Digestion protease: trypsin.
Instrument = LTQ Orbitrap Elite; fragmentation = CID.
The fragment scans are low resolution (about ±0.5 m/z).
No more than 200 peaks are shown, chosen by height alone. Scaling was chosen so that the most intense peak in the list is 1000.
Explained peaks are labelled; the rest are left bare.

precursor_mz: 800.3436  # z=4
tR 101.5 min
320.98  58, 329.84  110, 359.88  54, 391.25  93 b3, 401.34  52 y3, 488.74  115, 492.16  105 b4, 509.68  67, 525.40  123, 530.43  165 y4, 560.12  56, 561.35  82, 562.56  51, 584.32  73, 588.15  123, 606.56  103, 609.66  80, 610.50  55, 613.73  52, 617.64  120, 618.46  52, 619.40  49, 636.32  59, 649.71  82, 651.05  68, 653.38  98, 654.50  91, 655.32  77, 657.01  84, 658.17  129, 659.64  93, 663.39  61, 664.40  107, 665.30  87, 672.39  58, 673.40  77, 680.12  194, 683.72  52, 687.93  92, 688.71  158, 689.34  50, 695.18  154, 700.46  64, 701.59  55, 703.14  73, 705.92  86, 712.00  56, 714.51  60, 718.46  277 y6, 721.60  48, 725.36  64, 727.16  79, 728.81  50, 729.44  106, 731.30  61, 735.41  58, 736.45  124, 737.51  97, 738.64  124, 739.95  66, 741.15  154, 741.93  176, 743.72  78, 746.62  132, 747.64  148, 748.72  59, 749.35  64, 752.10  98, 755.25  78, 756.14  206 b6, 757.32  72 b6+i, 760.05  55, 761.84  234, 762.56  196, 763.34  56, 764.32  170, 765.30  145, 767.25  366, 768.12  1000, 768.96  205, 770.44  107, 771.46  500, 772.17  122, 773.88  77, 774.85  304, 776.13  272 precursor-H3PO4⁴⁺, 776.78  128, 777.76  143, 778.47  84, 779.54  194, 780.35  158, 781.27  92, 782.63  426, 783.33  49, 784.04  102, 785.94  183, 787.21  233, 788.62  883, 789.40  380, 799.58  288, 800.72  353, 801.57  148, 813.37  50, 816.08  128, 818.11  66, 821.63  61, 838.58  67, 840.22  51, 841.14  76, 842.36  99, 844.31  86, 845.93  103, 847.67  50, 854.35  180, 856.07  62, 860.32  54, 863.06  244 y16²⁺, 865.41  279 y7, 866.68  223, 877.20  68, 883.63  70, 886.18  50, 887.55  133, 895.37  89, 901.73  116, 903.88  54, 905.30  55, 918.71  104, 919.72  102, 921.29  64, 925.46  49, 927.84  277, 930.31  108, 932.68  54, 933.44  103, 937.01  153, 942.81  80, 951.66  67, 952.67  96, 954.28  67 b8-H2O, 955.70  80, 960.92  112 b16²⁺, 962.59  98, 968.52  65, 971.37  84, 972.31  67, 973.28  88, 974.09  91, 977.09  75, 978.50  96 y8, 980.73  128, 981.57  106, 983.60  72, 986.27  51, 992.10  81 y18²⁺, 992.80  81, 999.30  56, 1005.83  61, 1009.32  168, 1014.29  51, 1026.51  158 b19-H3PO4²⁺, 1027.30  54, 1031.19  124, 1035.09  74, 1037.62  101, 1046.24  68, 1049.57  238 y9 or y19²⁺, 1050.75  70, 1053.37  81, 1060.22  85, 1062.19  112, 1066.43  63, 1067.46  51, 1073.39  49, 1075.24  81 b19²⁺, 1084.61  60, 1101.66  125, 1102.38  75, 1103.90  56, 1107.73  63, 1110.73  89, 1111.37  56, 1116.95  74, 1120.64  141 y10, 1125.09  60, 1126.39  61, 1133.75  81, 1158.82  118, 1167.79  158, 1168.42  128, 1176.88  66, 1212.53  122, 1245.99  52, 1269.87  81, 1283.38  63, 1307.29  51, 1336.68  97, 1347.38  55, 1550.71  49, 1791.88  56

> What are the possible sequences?
VYQTS[Phospho]PTDEDEEDDESSAAALFTSELLR
Reliability: 0.85
Other possibilities: VYQTSPT[Phospho]DEDEEDDESSAAALFTSELLR - 0.10
Too few site-determining ions to place the modification firmly.

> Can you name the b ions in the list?
b3, b4, b6, b16 and b19.

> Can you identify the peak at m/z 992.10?
The peak at m/z 992.10 belongs to y18²⁺, i.e. the last 18 residues (EEDDESSAAALFTSELLR), charge 2+.

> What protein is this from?
Traf2 and NCK-interacting protein kinase (Tnik, P83510), residues 944 to 971.